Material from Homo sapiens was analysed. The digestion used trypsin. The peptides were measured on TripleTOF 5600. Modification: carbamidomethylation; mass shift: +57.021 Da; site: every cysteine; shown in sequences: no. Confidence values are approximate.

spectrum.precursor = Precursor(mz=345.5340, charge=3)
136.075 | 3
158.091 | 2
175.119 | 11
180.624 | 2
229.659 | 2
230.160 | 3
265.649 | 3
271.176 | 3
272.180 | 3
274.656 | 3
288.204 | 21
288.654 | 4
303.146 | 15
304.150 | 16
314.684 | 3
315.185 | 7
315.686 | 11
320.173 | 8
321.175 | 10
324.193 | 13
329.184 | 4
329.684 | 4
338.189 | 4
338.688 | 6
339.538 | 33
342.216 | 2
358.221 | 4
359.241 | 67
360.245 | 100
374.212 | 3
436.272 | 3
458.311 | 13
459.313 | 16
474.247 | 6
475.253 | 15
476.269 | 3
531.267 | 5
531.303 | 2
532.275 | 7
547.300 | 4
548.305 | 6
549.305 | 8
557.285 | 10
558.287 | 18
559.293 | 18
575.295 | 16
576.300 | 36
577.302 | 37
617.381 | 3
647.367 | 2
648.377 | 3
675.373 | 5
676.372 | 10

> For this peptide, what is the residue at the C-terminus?
R, arginine.

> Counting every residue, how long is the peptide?
Its length is 9 residues.

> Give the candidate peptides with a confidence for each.
LVFVTDKGR
Probability: 90%

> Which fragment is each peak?
158.09: y1-NH3; 175.12: y1; 180.62: y3++; 288.65: y5++; 329.18: y6-H2O++; 329.68: y6-NH3++; 338.19: y6++; 339.54: precursor-H2O+++; 342.22: b3-H2O; 475.25: y4; 558.29: y5-H2O; 559.29: y5-NH3; 576.30: y5; 647.37: a6; 675.37: b6

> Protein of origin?
Zymogen granule membrane protein 16 (ZG16, O60844), residues 108 to 116.

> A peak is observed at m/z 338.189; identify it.
For m/z 338.189, the assignment is y6++: the last 6 residues (VTDKGR), charge 2+.